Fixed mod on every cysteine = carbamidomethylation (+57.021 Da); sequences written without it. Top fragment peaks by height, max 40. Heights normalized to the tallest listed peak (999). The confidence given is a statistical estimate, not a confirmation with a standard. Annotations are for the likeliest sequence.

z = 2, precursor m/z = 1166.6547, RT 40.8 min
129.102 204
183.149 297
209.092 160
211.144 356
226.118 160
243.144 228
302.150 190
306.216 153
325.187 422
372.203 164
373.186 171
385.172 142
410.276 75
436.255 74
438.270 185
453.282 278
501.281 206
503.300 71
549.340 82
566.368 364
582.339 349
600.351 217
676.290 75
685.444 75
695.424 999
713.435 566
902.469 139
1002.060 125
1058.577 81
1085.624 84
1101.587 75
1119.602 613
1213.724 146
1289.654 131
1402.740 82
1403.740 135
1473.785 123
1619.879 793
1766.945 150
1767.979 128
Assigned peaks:
129.102: y1-H2O
183.149: a2
211.144: b2
243.144: int(NK)
302.150: int(FPG)
306.216: b3-H2O
325.187: int(PLN)
373.186: int(PGFA)
385.172: int(PGTE)
410.276: a4
438.270: b4
453.282: int(PLNK)
501.281: int(PGFAK)
503.300: int(LNKF)
549.340: b5-NH3
566.368: b5
600.351: int(PLNKF)
676.290: int(PGTEQY)
685.444: a6
695.424: b6-H2O
713.435: b6
1085.624: b10
1101.587: y10-H2O
1119.602: y10
1619.879: y15
1766.945: y16
Best match: IPLNKFPGFAKPGTEQYLLAK (90%)
Calculated monoisotopic mass: 2331.2991 Da
Intensity explained: 78%
Bonds covered: 6 of 20
Source protein: Sorting nexin-9 (SNX9, Q9Y5X1)
Residues: 203-223
Neutral mass: 2331.295 Da

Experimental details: The sample was obtained from Homo sapiens. Proteolysis: trypsin. Peptides were fragmented with HCD.